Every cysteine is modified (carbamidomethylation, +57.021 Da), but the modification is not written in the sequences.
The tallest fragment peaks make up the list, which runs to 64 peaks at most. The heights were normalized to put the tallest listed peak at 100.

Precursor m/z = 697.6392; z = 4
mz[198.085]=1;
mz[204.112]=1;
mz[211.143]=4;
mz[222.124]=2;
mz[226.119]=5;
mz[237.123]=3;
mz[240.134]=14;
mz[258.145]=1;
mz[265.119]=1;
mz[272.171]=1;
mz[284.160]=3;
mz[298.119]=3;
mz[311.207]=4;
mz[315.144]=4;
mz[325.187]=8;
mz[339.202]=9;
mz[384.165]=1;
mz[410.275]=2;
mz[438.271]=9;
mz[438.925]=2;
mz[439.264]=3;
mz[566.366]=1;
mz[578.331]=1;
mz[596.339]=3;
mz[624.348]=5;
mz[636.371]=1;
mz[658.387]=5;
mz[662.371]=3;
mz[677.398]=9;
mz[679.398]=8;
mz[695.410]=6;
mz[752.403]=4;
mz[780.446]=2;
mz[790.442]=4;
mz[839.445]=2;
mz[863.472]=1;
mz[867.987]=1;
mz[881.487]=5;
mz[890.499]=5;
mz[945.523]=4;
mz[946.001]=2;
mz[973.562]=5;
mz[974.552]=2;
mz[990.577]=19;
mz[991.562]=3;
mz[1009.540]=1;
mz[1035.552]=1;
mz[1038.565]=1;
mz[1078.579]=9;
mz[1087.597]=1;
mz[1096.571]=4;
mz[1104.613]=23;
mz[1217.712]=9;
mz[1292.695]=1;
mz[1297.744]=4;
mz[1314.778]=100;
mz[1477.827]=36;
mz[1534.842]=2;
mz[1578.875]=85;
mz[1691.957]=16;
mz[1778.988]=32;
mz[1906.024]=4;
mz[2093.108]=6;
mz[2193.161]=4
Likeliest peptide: EKPGALVWQSITYPINPLTPGPRPR 99%
Modifications: none
Chemical formula: C129H203N35O34
Monoisotopic mass: 2786.5232 Da
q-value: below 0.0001
From protein: Uncharacterized protein (SMACR_06385, A0A8S8ZIQ0)
Taxon: Sordaria macrospora
Precursor neutral mass: 2786.528 Da
Matched peaks:
| m/z | ion |
|---|---|
| 211.143 | internal PI |
| 226.119 | internal PGA |
| 237.123 | internal TY-CO |
| 240.134 | b2-H2O+ |
| 258.145 | b2+ |
| 265.119 | internal TY |
| 272.171 | y2+ |
| 315.144 | internal WQ |
| 325.187 | internal PIN |
| 339.202 | b7-H2O++ |
| 438.271 | internal INPL |
| 438.925 | y12+++ |
| 578.331 | b6-H2O+ |
| 596.339 | b6+ |
| 624.348 | internal PGALVW |
| 636.371 | internal PINPLT |
| 662.371 | y6-NH3+ |
| 677.398 | b7-H2O+ |
| 679.398 | y6+ |
| 695.410 | b7+ |
| 780.446 | y7+ |
| 863.472 | b8-H2O+ |
| 881.487 | b8+ |
| 945.523 | y17-NH3++ |
| 973.562 | y9-NH3+ |
| 990.577 | y9+ |
| 1009.540 | b9+ |
| 1038.565 | y18-NH3++ |
| 1078.579 | b10-H2O+ |
| 1087.597 | y10-NH3+ |
| 1096.571 | b10+ |
| 1104.613 | y10+ |
| 1217.712 | y11+ |
| 1292.695 | b12-H2O+ |
| 1297.744 | y12-NH3+ |
| 1314.778 | y12+ |
| 1477.827 | y13+ |
| 1578.875 | y14+ |
| 1691.957 | y15+ |
| 1778.988 | y16+ |
| 2093.108 | y18+ |

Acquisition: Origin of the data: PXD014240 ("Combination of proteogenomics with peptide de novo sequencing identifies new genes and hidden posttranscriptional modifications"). Sampled organism(s): Sordaria macrospora. Experimental condition: strain: R19027 (wild type); genotype: wild type; genome: PRJNA391581; material: mycelium; time: 7 days; medium: BMM liquid medium; method: trypsin digestion, pH 8. Protease: trypsin.